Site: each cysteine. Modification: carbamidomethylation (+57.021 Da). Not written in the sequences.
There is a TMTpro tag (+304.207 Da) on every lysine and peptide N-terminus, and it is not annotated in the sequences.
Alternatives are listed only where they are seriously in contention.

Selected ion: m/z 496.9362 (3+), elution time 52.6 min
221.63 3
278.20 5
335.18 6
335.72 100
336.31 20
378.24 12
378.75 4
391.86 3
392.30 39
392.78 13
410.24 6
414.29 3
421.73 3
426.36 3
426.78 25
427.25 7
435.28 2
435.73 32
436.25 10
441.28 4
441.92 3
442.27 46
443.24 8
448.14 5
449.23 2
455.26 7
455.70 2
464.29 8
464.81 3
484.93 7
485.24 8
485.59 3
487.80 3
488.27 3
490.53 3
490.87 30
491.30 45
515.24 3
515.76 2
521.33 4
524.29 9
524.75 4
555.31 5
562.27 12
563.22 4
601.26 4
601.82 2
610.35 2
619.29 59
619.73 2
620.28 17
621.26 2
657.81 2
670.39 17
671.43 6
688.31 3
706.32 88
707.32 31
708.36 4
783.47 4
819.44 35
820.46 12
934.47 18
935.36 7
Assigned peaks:
- 278.20: b2(2+)
- 335.72: b3(2+)
- 392.30: b4(2+)
- 410.24: y7(2+)
- 414.29: a1
- 426.78: b5-H2O(2+)
- 435.73: b5(2+)
- 442.27: b1
- 443.24: b1 isotope
- 448.14: y3
- 449.23: y3 isotope
- 464.29: b6(2+)
- 491.30: parent-H2O(3+)
- 521.33: b7(2+)
- 524.29: y9(2+)
- 555.31: b2
- 562.27: y4
- 563.22: y4 isotope
- 619.29: y5
- 657.81: b9(2+)
- 670.39: b3
- 671.43: b3 isotope
- 706.32: y6
- 707.32: y6 isotope
- 783.47: b4
- 819.44: y7
- 820.46: y7 isotope
- 934.47: y8
- 935.36: y8 isotope
Suggested sequence: HLDLSGNCLR (high)
Modified residues: only the fixed ones; Formula: C56[13C]7H106N18[15N]2O19S; Theoretical neutral mass: 1487.7839 Da; Mass error: +1.9 ppm; Bonds covered: 8 of 9; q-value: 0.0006; Order taken from the database: C8-L9

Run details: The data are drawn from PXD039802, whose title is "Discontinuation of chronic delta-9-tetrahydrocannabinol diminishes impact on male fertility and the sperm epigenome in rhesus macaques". Sampled organism(s): Macaca mulatta. The sample: run type: fraction series; material: seminal fluid; mixed conditions: pre-THC, moderate THC, heavy THC and post-discontinuation samples plus pooled reference. The digesting enzyme was trypsin. Tandem mass spectra were obtained on Orbitrap Fusion. Fragment masses are of low resolution, good to about 0.5 m/z.